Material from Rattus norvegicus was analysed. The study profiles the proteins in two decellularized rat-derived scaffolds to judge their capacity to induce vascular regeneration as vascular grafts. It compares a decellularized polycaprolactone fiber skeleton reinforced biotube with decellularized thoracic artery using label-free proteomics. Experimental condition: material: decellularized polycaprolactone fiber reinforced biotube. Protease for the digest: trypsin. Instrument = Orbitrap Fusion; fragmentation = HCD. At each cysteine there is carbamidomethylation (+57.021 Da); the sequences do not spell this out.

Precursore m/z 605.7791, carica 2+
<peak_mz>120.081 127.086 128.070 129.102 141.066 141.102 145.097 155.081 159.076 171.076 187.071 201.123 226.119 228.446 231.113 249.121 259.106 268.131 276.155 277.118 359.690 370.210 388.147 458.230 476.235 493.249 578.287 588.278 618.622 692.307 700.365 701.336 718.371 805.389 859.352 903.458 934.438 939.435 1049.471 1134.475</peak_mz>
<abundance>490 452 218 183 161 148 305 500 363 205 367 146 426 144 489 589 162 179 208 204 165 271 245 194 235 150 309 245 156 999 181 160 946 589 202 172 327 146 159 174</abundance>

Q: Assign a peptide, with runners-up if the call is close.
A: {"EFEISEAEEK": "99%"}

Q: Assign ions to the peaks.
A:
immonium F 120.081
y1-H2O 129.102
a2 249.121
b2-H2O 259.106
y2 276.155
b2 277.118
b3-H2O 388.147
y4-H2O 458.230
y4 476.235
y6 692.307
y7 805.389
y8 934.438

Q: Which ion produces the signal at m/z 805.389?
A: Ion: y7. m/z: 805.389. Corresponds to the last 7 residues (ISEAEEK), charge 1+.